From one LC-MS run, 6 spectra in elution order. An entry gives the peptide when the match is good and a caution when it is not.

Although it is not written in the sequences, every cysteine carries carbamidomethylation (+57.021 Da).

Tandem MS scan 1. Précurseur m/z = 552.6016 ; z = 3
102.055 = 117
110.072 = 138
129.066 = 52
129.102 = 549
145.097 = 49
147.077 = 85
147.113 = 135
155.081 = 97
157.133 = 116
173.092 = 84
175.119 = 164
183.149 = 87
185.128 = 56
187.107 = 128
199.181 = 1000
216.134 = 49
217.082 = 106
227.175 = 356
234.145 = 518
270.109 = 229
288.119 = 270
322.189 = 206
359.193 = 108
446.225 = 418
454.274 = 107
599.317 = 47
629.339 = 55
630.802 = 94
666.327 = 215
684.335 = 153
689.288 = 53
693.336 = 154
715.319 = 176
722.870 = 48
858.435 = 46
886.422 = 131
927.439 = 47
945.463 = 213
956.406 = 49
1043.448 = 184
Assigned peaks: 129.102 y1-H2O, 145.097 int. AT-CO, 147.113 y1, 155.081 int. AT-H2O, 157.133 int. LA-CO, 173.092 int. AT, 185.128 int. LA, 187.107 int. VS, 199.181 a2, 216.134 y2-H2O, 217.082 int. TD, 227.175 b2, 234.145 y2, 270.109 int. ATD-H2O, 288.119 int. ATD, 446.225 y4, 630.802 y12-H3PO4++, 666.327 y13-H3PO4++, 715.319 y13++, 722.870 y14-H3PO4++, 858.435 y8-H3PO4, 945.463 y9-H3PO4, 956.406 y8, 1043.448 y9
Sequence: ILATDVSSKNT(ph)PDSK
ID confidence: 0.75
Alternatives: ILATDVSS(ph)KNTPDSK, 0.20

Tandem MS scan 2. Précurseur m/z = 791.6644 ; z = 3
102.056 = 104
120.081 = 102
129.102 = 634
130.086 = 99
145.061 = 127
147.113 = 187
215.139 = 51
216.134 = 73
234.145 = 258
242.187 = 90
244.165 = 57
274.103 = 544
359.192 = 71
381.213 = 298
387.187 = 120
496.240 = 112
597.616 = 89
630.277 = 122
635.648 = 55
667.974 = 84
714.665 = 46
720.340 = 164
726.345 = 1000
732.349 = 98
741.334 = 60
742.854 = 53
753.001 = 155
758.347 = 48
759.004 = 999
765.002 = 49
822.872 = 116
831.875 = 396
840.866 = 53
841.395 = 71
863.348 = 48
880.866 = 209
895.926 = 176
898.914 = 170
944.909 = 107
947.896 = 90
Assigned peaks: 102.056 immonium E, 120.081 immonium F, 129.102 y1-H2O, 130.086 y1-NH3, 145.061 b2, 147.113 y1, 216.134 y2-H2O, 234.145 y2, 242.187 int. IK, 274.103 b3, 359.192 a4, 381.213 y3, 387.187 b4, 496.240 y4, 726.345 b8-NH3, 759.004 prec-H3PO4+++, 863.348 y7, 880.866 y17-H3PO4++, 944.909 y18-H3PO4++, 947.896 b19-H3PO4++
Sequence: SGEIKGNGSGGS(ph)RENS(ph)TVDFSK
ID confidence: 0.25
Alternatives: SGEIKGNGS(ph)GGSRENS(ph)TVDFSK, 0.25; SGEIKGNGSGGS(ph)RENST(ph)VDFSK, 0.15; SGEIKGNGS(ph)GGSRENST(ph)VDFSK, 0.10; anything else, 0.25

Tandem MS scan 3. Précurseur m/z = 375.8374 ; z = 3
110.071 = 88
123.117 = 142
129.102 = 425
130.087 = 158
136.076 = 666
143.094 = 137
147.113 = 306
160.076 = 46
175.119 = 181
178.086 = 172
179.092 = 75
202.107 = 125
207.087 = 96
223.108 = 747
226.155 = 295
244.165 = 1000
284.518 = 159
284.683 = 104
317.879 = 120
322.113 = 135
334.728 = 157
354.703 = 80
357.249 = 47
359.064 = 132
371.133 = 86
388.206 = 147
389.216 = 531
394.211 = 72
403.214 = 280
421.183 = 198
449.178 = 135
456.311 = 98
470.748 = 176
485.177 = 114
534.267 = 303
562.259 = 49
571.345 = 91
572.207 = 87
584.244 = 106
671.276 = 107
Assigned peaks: 110.071 immonium H, 129.102 y1-H2O, 130.087 y1-NH3, 136.076 immonium Y, 147.113 y1, 223.108 a2, 226.155 y2-H2O, 244.165 y2, 354.703 y6++, 357.249 y3, 389.216 y7-H3PO4++, 470.748 y8-H3PO4++, 571.345 y5, 572.207 b5-H3PO4, 671.276 b6-H3PO4
Sequence: SYS(ph)HDVLPK
ID confidence: 0.98
Alternatives: none found
Matched intensity: 59%

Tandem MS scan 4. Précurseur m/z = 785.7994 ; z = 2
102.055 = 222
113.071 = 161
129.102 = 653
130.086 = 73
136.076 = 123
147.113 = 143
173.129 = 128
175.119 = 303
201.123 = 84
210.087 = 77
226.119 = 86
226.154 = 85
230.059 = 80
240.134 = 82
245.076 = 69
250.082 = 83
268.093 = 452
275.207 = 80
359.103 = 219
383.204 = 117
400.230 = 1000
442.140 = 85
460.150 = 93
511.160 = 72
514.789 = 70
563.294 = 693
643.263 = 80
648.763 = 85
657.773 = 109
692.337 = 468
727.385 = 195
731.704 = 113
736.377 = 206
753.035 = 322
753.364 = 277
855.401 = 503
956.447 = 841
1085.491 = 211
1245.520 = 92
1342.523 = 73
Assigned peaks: 102.055 immonium E, 136.076 immonium Y, 175.119 y1, 226.119 int. PQ, 383.204 y3-NH3, 400.230 y3, 563.294 y4, 657.773 y10-H3PO4++, 692.337 y5, 855.401 y6, 956.447 y7, 1085.491 y8, 1245.520 y9
Sequence: ASS(ph)CETYEYPQR
ID confidence: 0.70
Alternatives: AS(ph)SCETYEYPQR, 0.25

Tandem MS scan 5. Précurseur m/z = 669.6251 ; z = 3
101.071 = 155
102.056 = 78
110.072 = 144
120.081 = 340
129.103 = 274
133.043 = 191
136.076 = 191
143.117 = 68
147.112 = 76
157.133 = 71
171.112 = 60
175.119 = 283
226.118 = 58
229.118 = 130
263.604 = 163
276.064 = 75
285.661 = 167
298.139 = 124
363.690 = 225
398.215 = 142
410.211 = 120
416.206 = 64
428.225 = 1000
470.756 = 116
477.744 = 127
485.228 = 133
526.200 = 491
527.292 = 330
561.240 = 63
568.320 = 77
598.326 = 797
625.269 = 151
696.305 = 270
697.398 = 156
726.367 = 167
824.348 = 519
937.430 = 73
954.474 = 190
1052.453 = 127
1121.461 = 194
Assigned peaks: 101.071 immonium Q, 133.043 immonium C(cam), 143.117 int. VA-CO, 171.112 int. VA, 175.119 y1, 229.118 int. LD, 263.604 y4++, 276.064 int. DC, 363.690 b6-H3PO4++, 416.206 b3, 428.225 y4-H3PO4, 477.744 b8-H3PO4++, 485.228 b4-H3PO4, 526.200 y4, 527.292 y5-H3PO4, 598.326 y6-H3PO4, 625.269 y5, 696.305 y6, 697.398 y7-H3PO4, 726.367 b6-H3PO4, 824.348 b6, 937.430 b7, 954.474 b8-H3PO4, 1052.453 b8
Sequence: RMQS(ph)LQLDCVAVPSS(ph)R
ID confidence: 0.75
Alternatives: RMQS(ph)LQLDCVAVPS(ph)SR, 0.25

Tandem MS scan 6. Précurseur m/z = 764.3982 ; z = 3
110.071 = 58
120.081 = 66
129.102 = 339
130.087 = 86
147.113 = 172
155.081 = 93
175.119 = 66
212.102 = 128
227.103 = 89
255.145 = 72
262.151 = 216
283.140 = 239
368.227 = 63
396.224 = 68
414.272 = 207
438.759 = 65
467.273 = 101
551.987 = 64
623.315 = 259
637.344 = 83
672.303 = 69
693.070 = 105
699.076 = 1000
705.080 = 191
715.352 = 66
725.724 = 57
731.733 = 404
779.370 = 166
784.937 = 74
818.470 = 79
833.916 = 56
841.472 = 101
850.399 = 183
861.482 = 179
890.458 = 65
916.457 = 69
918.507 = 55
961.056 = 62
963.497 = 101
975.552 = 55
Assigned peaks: 129.102 y1-H2O, 130.087 y1-NH3, 147.113 y1, 414.272 y4, 438.759 b7++, 467.273 b8++, 637.344 b12-H3PO4++, 731.733 prec-H3PO4+++, 833.916 b15-H3PO4++, 890.458 b16-H3PO4++
Sequence: RRQQPPLGPSSS(ph)LLS(ph)LPGLK
ID confidence: 0.25
Alternatives: RRQQPPLGPS(ph)SSLLS(ph)LPGLK, 0.25; RRQQPPLGPSS(ph)SLLS(ph)LPGLK, 0.25; RRQQPPLGPSS(ph)S(ph)LLSLPGLK, 0.05; anything else, 0.20

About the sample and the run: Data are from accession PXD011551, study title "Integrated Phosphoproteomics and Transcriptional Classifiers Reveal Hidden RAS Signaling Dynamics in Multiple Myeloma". The biological material was derived from Homo sapiens. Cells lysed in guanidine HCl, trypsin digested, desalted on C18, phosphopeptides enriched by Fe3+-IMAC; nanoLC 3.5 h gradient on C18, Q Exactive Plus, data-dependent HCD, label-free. Sample details: health: multiple myeloma; strain: MM.1S; extract: phosphopeptide enrichment (Fe3+-IMAC). Proteins were subjected to digestion with trypsin. Acquired on Q Exactive Plus with HCD.